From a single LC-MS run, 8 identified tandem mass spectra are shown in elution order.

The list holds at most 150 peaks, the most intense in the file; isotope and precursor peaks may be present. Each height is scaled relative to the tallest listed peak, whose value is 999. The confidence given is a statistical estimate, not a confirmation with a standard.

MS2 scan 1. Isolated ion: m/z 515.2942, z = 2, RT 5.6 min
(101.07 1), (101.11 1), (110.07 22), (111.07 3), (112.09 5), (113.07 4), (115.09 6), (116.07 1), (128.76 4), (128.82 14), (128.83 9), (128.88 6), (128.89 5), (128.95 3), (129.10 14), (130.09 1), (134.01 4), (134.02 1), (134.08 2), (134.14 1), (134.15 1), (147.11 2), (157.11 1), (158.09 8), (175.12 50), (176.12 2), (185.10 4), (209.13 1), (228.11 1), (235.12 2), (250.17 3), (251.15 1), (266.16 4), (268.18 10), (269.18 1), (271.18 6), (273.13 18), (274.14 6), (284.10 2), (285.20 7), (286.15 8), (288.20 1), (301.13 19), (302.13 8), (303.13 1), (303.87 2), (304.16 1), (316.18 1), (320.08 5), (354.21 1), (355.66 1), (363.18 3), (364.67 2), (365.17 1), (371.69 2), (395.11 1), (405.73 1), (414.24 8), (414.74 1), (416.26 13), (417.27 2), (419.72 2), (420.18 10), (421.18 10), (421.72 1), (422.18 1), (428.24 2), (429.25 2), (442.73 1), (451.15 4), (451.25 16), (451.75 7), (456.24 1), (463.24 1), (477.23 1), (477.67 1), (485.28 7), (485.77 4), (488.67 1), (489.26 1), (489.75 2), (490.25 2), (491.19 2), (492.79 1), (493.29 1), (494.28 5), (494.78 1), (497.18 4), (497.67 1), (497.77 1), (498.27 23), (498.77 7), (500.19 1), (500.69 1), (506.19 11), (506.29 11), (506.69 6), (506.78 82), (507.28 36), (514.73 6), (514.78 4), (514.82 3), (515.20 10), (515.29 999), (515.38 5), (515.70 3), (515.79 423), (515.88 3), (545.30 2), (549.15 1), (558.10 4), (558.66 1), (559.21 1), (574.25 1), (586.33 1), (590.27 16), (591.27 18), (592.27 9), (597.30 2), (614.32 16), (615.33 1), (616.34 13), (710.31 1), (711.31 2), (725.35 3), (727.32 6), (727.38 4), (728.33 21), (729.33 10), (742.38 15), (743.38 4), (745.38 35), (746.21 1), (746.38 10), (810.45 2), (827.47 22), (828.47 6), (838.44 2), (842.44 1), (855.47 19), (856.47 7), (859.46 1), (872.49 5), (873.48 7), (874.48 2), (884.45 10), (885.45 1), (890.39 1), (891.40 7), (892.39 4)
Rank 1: KREAEQLR
Assignment confidence: 99%
Modifications: none; Protein: Plasmalemma vesicle-associated protein (PLVAP, Q9BX97); Neutral mass: 1028.574 Da
Annotated peaks:
  101.07 Q immonium
  101.11 a1
  112.09 R-17 immonium
  157.11 y1-18
  158.09 y1-17
  175.12 y1
  176.12 y1+i
  268.18 b2-17
  269.18 b2-17+i
  271.18 y2-17
  285.20 b2
  286.15 internal RE
  288.20 y2
  363.18 b6-17^2
  371.69 b6^2
  414.24 b3
  416.26 y3
  417.27 y3+i
  419.72 b7-17^2
  428.24 b7^2
  442.73 y7-17^2
  451.25 y7^2
  451.75 y7^2+i
  485.28 b4
  506.29 prec-18^2
  506.78 prec-17^2
  507.28 prec-17^2+i
  515.29 prec^2
  515.79 prec^2+i
  545.30 y4
  586.33 a5
  597.30 b5-17
  614.32 b5
  615.33 b5+i
  616.34 y5
  725.35 b6-17
  727.38 y6-18
  742.38 b6
  743.38 b6+i
  745.38 y6
  746.38 y6+i
  827.47 a7
  828.47 a7+i
  838.44 b7-17
  855.47 b7
  856.47 b7+i
  884.45 y7-17
  885.45 y7-17+i

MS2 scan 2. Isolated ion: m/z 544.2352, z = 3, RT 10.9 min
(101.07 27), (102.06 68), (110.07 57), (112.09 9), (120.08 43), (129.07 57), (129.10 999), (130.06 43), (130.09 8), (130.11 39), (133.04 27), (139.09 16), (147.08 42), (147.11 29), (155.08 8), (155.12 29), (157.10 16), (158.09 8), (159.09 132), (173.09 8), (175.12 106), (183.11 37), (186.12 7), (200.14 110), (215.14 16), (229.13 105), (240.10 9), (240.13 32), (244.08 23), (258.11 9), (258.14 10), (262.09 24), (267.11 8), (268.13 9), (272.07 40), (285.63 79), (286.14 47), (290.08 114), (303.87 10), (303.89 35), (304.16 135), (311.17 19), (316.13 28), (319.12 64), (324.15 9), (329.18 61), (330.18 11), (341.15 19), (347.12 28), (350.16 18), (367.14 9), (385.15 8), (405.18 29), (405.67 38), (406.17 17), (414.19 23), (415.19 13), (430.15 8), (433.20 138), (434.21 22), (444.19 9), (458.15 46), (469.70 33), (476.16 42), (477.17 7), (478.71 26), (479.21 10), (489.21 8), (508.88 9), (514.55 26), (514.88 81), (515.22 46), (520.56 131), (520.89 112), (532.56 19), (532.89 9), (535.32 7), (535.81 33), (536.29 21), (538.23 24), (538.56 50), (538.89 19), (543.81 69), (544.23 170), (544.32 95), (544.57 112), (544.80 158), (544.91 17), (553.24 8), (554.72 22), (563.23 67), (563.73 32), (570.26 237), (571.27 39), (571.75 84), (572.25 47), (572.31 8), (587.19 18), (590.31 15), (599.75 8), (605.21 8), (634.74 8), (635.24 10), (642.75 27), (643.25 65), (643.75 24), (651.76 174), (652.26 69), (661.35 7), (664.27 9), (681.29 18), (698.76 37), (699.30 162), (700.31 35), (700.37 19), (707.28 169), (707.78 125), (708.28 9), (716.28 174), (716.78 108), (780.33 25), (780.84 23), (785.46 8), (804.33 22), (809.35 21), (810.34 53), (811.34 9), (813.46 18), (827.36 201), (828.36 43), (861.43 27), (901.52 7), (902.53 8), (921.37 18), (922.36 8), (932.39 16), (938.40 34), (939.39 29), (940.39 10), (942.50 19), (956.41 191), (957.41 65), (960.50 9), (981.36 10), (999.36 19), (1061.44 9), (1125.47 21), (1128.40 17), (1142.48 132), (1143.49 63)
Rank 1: AKEC[Carbamidomethyl]WEQEHEER
Assignment confidence: 99%
Modifications: carbamidomethylation on C4; Protein: Troponin I, slow skeletal muscle (TNNI1, P19237); Neutral mass: 1629.684 Da
Annotated peaks:
  101.07 Q immonium
  102.06 E immonium
  110.07 H immonium
  112.09 R-17 immonium
  133.04 C(cam) immonium
  158.09 y1-17
  159.09 W immonium
  175.12 y1
  183.11 b2-17
  200.14 b2
  240.10 internal EQ-18
  240.13 internal KE-18
  258.11 internal EQ
  258.14 internal KE
  262.09 internal EC[Carbamidomethyl]-28
  267.11 internal EH
  272.07 internal EC[Carbamidomethyl]-18
  285.63 y4^2
  286.14 y4^2+i
  290.08 internal EC[Carbamidomethyl]
  304.16 y2
  311.17 b3-18
  316.13 internal WE
  319.12 internal C[Carbamidomethyl]W-28
  329.18 b3
  341.15 y5-18^2
  347.12 internal C[Carbamidomethyl]W
  350.16 y5^2
  405.18 y6-18^2
  405.67 y6-17^2
  406.17 y6-17^2+i
  414.19 y6^2
  415.19 y3-18
  433.20 y3
  434.21 y3+i
  444.19 internal WEQ
  458.15 internal EC[Carbamidomethyl]W-18
  469.70 y7-18^2
  476.16 internal EC[Carbamidomethyl]W
  477.17 internal EC[Carbamidomethyl]W+i
  478.71 y7^2
  479.21 y7^2+i
  489.21 b4
  520.56 y11^3
  520.89 y11^3+i
  538.23 prec-18^3
  538.56 prec-17^3
  538.89 prec-17^3+i
  544.23 prec^3
  544.57 prec^3+i
  544.91 prec^3+2i
  553.24 y4-17
  563.23 y8-17^2
  563.73 y8-17^2+i
  570.26 y4
  571.27 y4+i
  571.75 y8^2
  572.25 y8^2+i
  599.75 b9^2
  605.21 internal EC[Carbamidomethyl]WE
  642.75 y9-18^2
  643.25 y9-17^2
  643.75 y9-17^2+i
  651.76 y9^2
  652.26 y9^2+i
  664.27 b10^2
  681.29 y5-18
  699.30 y5
  700.31 y5+i
  707.28 y10-18^2
  707.78 y10-18^2+i
  708.28 y10-18^2+2i
  716.28 y10^2
  716.78 y10^2+i
  780.33 y11^2
  780.84 y11^2+i
  804.33 b6
  809.35 y6-18
  810.34 y6-17
  811.34 y6-17+i
  827.36 y6
  828.36 y6+i
  932.39 b7
  938.40 y7-18
  956.41 y7
  957.41 y7+i
  1061.44 b8
  1142.48 y8
  1143.49 y8+i

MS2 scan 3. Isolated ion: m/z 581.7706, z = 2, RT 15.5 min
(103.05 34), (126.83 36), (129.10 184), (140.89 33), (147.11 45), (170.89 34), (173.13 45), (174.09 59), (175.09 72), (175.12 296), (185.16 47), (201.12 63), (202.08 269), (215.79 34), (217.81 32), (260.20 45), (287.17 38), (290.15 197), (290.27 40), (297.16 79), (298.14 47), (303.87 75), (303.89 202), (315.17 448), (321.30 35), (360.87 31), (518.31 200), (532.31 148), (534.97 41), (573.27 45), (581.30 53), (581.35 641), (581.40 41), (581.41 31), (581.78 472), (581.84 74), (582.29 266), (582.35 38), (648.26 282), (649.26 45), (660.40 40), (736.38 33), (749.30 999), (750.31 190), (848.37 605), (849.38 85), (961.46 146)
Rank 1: NSLVTGGEDDR
Assignment confidence: 99%
Modifications: none; Protein: Cohesin subunit SA-1 (STAG1, Q8WVM7); Neutral mass: 1161.527 Da
Annotated peaks:
  173.13 internal SL-28
  174.09 a2
  175.12 y1
  201.12 internal SL
  202.08 b2
  287.17 a3
  290.15 y2
  297.16 b3-18
  298.14 b3-17
  315.17 b3
  648.26 y6
  649.26 y6+i
  749.30 y7
  750.31 y7+i
  848.37 y8
  849.38 y8+i
  961.46 y9

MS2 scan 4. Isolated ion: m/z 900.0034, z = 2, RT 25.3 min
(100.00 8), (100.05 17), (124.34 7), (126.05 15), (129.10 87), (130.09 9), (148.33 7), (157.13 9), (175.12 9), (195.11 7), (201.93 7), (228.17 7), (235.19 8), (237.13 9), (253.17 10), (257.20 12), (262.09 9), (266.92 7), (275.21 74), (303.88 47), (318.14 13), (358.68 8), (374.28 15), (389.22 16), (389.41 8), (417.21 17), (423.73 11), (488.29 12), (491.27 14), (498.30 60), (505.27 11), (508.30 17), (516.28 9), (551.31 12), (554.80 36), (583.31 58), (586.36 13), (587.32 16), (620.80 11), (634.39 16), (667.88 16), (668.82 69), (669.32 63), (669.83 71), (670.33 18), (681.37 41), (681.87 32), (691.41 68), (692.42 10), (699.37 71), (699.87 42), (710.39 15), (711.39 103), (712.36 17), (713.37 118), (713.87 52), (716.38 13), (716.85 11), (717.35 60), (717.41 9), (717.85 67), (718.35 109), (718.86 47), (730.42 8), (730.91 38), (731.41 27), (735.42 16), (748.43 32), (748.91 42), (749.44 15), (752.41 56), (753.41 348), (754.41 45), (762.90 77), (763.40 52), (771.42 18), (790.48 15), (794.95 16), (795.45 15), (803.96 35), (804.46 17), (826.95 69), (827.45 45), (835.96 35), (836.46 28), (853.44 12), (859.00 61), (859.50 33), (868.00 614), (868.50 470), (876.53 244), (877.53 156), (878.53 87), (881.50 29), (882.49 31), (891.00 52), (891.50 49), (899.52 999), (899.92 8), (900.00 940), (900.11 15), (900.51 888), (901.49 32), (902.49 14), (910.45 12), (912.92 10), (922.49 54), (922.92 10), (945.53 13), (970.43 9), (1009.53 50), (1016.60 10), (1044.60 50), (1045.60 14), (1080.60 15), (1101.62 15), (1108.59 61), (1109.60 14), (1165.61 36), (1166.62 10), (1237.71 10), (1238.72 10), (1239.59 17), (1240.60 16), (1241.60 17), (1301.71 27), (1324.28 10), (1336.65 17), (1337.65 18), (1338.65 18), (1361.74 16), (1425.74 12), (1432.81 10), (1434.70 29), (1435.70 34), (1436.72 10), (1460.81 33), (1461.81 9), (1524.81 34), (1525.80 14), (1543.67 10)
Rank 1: IRIDAM[Oxidation]HGVVGPYVKK
Assignment confidence: 99%
Modifications: oxidation on M6; Protein: Phosphoglucomutase-1 (PGM1, P36871); Neutral mass: 1797.992 Da
Annotated peaks:
  129.10 y1-18
  130.09 y1-17
  253.17 b2-17
  257.20 y2-18
  275.21 y2
  318.14 internal GPY
  374.28 y3
  417.21 internal VGPY
  488.29 internal PYVK
  498.30 b4
  505.27 b9^2
  554.80 b10^2
  583.31 b11^2
  634.39 y5
  691.41 y6
  692.42 y6+i
  713.37 b13^2
  713.87 b13^2+i
  716.38 b6
  762.90 b14^2
  763.40 b14^2+i
  790.48 y7
  826.95 b15^2
  827.45 b15^2+i
  853.44 b7
  868.00 prec-64^2
  868.50 prec-64^2+i
  891.00 prec-18^2
  891.50 prec-18^2+i
  900.00 prec^2
  900.51 prec^2+i
  910.45 b8
  945.53 b9-64
  1009.53 b9
  1044.60 b10-64
  1045.60 b10-64+i
  1080.60 a10
  1101.62 b11-64
  1108.59 b10
  1109.60 b10+i
  1165.61 b11
  1166.62 b11+i
  1237.71 y12-64
  1301.71 y12
  1361.74 b13-64
  1425.74 b13
  1460.81 b14-64
  1461.81 b14-64+i
  1524.81 b14
  1525.80 b14+i

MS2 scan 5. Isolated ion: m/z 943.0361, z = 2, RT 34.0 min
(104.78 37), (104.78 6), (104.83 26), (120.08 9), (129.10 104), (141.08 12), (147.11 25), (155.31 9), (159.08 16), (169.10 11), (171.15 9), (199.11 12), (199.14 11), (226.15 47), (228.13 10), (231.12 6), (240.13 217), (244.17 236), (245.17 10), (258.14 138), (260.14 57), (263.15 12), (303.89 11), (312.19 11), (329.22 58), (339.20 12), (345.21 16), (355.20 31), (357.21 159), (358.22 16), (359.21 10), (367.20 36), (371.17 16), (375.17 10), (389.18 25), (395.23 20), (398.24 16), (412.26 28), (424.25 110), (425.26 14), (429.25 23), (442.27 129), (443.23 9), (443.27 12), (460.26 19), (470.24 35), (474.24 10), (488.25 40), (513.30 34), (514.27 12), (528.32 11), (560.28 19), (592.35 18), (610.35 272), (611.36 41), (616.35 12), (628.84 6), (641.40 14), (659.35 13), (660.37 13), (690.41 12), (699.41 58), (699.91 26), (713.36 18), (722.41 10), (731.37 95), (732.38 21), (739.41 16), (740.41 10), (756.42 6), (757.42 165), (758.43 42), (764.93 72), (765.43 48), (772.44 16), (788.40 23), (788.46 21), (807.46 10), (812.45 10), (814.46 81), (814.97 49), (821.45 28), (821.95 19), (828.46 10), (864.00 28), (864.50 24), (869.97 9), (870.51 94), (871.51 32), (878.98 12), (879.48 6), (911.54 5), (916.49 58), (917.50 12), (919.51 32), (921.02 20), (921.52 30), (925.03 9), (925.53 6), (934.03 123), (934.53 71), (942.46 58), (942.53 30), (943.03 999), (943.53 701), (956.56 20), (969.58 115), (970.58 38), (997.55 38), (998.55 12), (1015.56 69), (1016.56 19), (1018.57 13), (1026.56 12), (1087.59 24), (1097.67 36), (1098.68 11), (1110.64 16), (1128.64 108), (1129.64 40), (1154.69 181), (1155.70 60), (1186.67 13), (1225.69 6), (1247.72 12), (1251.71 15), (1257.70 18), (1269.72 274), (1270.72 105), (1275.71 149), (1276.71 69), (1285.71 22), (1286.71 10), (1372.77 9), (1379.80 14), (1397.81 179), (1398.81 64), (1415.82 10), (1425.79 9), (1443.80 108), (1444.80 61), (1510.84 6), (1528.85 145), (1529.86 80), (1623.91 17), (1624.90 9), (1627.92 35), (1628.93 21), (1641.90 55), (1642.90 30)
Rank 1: GTVVMKDGKVIFPAPTPK
Assignment confidence: 99%
Modifications: none; Protein: NAD(P) transhydrogenase, mitochondrial (NNT, Q13423); Neutral mass: 1884.058 Da
Annotated peaks:
  120.08 F immonium
  129.10 y1-18
  147.11 y1
  159.08 b2
  169.10 internal PA
  171.15 internal VV-28
  199.11 internal PT
  199.14 internal VV
  226.15 y2-18
  231.12 internal VM
  240.13 b3-18
  244.17 y2
  245.17 y2+i
  258.14 b3
  260.14 internal MK
  329.22 a4
  339.20 b4-18
  345.21 y3
  357.21 b4
  358.22 b4+i
  359.21 internal VMK
  367.20 internal PAPT
  375.17 internal MKD
  424.25 y4-18
  425.26 y4-18+i
  429.25 internal KDGK
  442.27 y4
  443.27 y4+i
  460.26 a5
  470.24 b5-18
  474.24 internal VMKD
  488.25 b5
  513.30 y5
  592.35 y6-18
  610.35 y6
  611.36 y6+i
  616.35 b6
  690.41 y13-18^2
  699.41 y13^2
  699.91 y13^2+i
  713.36 b7-18
  722.41 b14^2
  731.37 b7
  732.38 b7+i
  739.41 y7-18
  740.41 y7-18+i
  756.42 y14-17^2
  757.42 y7
  758.43 y7+i
  764.93 y14^2
  765.43 y14^2+i
  788.40 b8
  812.45 b16-18^2
  814.46 y15^2
  814.97 y15^2+i
  821.45 b16^2
  821.95 b16^2+i
  864.00 y16^2
  864.50 y16^2+i
  870.51 y8
  871.51 y8+i
  916.49 b9
  917.50 b9+i
  934.03 prec-18^2
  934.53 prec-18^2+i
  943.03 prec^2
  943.53 prec^2+i
  969.58 y9
  970.58 y9+i
  997.55 b10-18
  998.55 b10-18+i
  1015.56 b10
  1016.56 b10+i
  1097.67 y10
  1098.68 y10+i
  1110.64 b11-18
  1128.64 b11
  1129.64 b11+i
  1154.69 y11
  1155.70 y11+i
  1247.72 a12
  1251.71 y12-18
  1257.70 b12-18
  1269.72 y12
  1270.72 y12+i
  1275.71 b12
  1276.71 b12+i
  1372.77 b13
  1379.80 y13-18
  1397.81 y13
  1398.81 y13+i
  1415.82 a14
  1425.79 b14-18
  1443.80 b14
  1444.80 b14+i
  1510.84 y14-18
  1528.85 y14
  1529.86 y14+i
  1627.92 y15
  1628.93 y15+i
  1641.90 b16
  1642.90 b16+i

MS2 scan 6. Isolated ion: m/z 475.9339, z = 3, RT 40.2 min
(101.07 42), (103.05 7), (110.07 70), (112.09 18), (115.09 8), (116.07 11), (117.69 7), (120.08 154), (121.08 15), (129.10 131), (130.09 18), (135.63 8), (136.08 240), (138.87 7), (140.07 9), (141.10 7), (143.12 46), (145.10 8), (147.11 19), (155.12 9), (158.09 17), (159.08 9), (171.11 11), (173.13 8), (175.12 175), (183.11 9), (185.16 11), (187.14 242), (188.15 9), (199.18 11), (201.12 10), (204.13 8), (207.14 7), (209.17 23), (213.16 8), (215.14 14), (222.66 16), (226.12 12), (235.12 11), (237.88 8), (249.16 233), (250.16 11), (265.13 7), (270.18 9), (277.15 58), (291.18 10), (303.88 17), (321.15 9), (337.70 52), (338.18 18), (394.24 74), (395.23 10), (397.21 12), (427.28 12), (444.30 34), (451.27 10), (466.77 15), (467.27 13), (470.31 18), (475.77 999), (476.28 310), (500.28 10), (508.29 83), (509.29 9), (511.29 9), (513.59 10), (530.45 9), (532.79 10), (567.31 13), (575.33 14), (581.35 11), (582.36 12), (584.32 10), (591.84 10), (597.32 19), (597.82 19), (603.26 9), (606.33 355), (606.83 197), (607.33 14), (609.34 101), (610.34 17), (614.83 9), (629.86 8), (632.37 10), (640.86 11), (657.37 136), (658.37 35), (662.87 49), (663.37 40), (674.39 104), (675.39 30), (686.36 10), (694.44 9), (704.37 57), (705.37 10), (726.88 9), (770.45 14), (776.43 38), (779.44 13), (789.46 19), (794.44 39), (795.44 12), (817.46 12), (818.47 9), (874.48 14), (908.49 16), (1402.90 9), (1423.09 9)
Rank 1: TLFREGITGLYR
Assignment confidence: 99%
Modifications: none; Protein: Mitochondrial carnitine/acylcarnitine carrier protein (SLC25A20, O43772); Neutral mass: 1424.780 Da
Annotated peaks:
  112.09 R-17 immonium
  120.08 F immonium
  121.08 F immonium+i
  136.08 Y immonium
  143.12 internal GI-28
  158.09 y1-17
  159.08 internal TG
  171.11 internal GI
  175.12 y1
  187.14 a2
  188.15 a2+i
  215.14 b2
  249.16 internal LY-28
  250.16 internal LY-28+i
  277.15 internal LY
  321.15 y2-17
  338.18 y2
  451.27 y3
  508.29 y4
  509.29 y4+i
  532.79 y9^2
  597.32 y10-18^2
  597.82 y10-18^2+i
  606.33 y10^2
  606.83 y10^2+i
  607.33 y10^2+2i
  609.34 y5
  610.34 y5+i
  662.87 y11^2
  663.37 y11^2+i
  686.36 b6-18
  704.37 b6
  705.37 b6+i
  779.44 y7
  789.46 a7
  817.46 b7
  818.47 b7+i
  908.49 y8

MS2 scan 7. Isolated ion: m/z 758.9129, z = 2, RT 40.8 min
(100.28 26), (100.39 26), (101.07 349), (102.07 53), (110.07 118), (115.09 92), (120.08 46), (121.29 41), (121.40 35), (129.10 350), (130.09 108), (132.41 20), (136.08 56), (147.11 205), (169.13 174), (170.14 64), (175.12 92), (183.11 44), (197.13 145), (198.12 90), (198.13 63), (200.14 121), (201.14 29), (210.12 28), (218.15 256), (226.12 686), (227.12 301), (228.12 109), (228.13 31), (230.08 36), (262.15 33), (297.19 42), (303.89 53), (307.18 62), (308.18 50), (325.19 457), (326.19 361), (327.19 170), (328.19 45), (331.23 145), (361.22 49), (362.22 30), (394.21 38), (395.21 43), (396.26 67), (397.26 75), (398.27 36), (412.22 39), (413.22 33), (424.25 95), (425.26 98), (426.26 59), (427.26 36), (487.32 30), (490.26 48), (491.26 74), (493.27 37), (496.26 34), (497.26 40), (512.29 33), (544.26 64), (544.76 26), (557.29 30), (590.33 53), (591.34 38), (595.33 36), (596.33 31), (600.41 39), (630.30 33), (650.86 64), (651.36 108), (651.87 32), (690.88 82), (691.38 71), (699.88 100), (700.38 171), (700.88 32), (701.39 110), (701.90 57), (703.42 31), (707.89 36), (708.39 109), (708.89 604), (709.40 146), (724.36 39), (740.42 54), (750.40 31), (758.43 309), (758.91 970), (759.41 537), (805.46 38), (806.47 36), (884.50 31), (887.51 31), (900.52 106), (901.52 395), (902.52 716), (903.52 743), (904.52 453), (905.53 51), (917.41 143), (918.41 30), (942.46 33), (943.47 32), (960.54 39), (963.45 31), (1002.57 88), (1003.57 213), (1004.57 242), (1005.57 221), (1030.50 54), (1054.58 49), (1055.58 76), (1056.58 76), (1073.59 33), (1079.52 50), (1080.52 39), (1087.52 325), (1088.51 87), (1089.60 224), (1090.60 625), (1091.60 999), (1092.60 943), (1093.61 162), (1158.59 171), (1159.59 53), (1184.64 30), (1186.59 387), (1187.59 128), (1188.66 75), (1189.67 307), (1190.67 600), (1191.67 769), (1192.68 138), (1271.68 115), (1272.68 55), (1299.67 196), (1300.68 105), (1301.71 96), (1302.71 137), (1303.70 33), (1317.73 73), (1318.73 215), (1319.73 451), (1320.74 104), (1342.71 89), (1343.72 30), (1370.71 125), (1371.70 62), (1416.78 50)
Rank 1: DNMLRGTEIGVLAK
Assignment confidence: 90%
Modifications: none; Protein: GTP:AMP phosphotransferase AK3, mitochondrial (AK3, Q9UIJ7); Neutral mass: 1515.811 Da
Annotated peaks:
  129.10 y1-18
  130.09 y1-17
  147.11 y1
  200.14 y2-18
  201.14 y2-18+i
  218.15 y2
  230.08 b2
  331.23 y3
  487.32 y5
  544.26 b10^2
  544.76 b10^2+i
  600.41 y6
  630.30 b5
  750.40 prec-17^2
  758.91 prec^2
  759.41 prec^2+i
  887.51 y9
  917.41 b8
  918.41 b8+i
  1030.50 b9
  1087.52 b10
  1158.59 a11
  1159.59 a11+i
  1186.59 b11
  1187.59 b11+i
  1271.68 a12
  1272.68 a12+i
  1299.67 b12
  1300.68 b12+i
  1342.71 a13
  1343.72 a13+i
  1370.71 b13
  1371.70 b13+i

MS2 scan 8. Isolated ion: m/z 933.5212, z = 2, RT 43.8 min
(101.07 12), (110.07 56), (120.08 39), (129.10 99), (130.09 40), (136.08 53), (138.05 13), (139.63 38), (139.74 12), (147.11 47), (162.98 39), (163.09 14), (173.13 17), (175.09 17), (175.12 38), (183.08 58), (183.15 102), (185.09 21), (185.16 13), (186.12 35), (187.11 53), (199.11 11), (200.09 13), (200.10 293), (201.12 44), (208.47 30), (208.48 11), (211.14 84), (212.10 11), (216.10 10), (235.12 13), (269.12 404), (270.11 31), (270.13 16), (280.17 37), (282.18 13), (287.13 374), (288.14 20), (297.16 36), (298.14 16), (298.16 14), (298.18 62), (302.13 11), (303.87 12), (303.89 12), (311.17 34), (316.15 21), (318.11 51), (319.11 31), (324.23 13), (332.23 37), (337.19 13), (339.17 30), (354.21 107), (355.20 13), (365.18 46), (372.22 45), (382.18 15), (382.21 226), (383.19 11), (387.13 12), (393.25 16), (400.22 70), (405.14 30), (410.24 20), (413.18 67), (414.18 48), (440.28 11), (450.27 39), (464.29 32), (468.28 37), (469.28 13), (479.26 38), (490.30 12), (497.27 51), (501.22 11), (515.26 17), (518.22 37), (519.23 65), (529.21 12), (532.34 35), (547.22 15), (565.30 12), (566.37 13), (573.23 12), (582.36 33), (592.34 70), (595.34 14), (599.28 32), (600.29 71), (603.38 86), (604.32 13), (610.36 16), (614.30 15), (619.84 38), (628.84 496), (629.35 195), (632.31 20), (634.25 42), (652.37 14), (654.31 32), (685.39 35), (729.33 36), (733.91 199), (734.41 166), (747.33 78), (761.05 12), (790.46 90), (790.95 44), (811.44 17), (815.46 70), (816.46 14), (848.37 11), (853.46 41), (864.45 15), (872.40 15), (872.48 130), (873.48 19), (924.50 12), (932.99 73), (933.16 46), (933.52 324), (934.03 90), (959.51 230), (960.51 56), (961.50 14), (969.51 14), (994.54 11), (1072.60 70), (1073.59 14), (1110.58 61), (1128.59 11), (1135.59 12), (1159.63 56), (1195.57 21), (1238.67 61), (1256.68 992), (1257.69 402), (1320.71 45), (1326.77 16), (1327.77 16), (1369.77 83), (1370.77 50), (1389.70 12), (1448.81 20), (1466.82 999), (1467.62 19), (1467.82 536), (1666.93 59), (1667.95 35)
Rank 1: AQSLPLPSLSGPDASLGKK
Assignment confidence: 99%
Modifications: none; Protein: Isoform 2 of Spectrin beta chain, erythrocytic (SPTB, P11277-2); Neutral mass: 1865.028 Da
Annotated peaks:
  101.07 Q immonium
  129.10 y1-18
  130.09 y1-17
  147.11 y1
  173.13 internal SL-28
  183.08 b2-17
  183.15 internal LP-28
  185.09 internal PS
  186.12 internal GK
  200.10 b2
  201.12 internal SL
  211.14 internal LP
  216.10 internal QS
  269.12 b3-18
  270.11 b3-17
  270.13 b3-18+i
  280.17 internal SLP-18
  287.13 b3
  288.14 b3+i
  298.18 internal SLP
  324.23 internal LPL
  332.23 y3
  355.20 internal LSGP
  372.22 a4
  382.21 b4-18
  400.22 b4
  469.28 a5
  479.26 b5-18
  497.27 b5
  532.34 y5
  582.36 a6
  592.34 b6-18
  595.34 internal PLPSLS
  603.38 y6
  610.36 b6
  619.84 y13-18^2
  628.84 y13^2
  629.35 y13^2+i
  685.39 y14^2
  733.91 y15^2
  734.41 y15^2+i
  790.46 y16^2
  790.95 y16^2+i
  815.46 y8
  816.46 y8+i
  872.48 y9
  873.48 y9+i
  933.52 prec^2
  934.03 prec^2+i
  959.51 y10
  960.51 y10+i
  1072.60 y11
  1159.63 y12
  1238.67 y13-18
  1256.68 y13
  1257.69 y13+i
  1369.77 y14
  1370.77 y14+i
  1448.81 y15-18
  1466.82 y15
  1467.82 y15+i
  1666.93 y17
  1667.95 y17+i

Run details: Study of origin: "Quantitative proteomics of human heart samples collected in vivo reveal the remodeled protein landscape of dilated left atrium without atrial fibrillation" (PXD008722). The sample was taken from Homo sapiens. Enzyme used for proteolysis: trypsin. Fragmentation: HCD; instrument: Q Exactive.